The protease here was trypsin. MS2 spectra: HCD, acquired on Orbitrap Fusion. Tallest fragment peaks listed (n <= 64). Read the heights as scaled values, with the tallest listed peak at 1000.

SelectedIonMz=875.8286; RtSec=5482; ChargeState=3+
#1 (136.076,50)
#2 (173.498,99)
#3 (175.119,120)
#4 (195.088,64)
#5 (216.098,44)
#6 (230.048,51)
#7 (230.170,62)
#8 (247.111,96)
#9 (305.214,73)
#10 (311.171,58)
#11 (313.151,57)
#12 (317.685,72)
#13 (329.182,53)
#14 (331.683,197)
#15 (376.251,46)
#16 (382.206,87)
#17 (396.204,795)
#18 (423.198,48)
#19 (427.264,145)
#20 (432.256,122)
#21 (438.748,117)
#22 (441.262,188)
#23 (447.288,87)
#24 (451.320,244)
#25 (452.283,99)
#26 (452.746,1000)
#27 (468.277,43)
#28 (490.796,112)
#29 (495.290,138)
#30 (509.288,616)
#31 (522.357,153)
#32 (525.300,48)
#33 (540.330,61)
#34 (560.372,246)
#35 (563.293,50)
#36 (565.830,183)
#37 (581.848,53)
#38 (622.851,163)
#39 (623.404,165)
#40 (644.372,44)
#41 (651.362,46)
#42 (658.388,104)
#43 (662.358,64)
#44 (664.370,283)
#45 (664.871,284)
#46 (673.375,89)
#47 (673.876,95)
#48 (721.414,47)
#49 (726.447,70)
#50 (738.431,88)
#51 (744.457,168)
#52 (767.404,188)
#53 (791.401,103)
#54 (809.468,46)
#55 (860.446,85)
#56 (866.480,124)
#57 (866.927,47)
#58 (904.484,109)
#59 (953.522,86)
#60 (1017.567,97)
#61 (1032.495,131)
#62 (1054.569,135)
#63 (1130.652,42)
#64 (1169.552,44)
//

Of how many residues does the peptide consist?
Length: 19 residues.

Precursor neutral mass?
By the relation M = (m/z − 1.00728) × 3, M is 2624.464 Da.

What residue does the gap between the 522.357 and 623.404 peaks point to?
The gap amounts to 101.047; the matching residue is threonine (T) at residue mass 101.048.

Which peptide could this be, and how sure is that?
[TMTpro]-YGHELLINTLITSGADTAK[TMTpro]
Est. probability: 99%
Other candidates: none

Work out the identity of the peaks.
452.746 b5++; 396.204 b4++; 509.288 b6++; 664.871 b9-H2O++ M+1; 664.370 b9-H2O++; 451.320 y1+; 331.683 b3++; 565.830 b7++; 623.404 y3+; 622.851 b8++; 522.357 y2+; 1054.569 y8+; 904.484 b5+; 791.401 b4+; 1017.567 b6+; 673.876 b9++ M+1; 673.375 b9++; 738.431 y4+; 953.522 y7+; 305.214 tag ion; 662.358 b3+; 195.088 internal GH; 311.171 internal INT-H2O; 329.182 internal INT; 136.076 imm. Y; 525.300 b2+; 809.468 y5+; 216.098 internal NT; 468.277 b1+; 1130.652 b7+

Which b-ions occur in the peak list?
b1, b2, b3, b4, b5, b6, b7, b8 and b9.

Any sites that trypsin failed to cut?
Zero missed sites.

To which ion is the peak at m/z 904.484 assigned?
Peak at m/z 904.484, assigned b5+: the first 5 residues (YGHEL), charge 1+.

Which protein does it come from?
Uncharacterized protein RGD1561893_predicted (RGD1561893_predicted, A6IP01), residues 349 to 367 (shared; other genes: 3).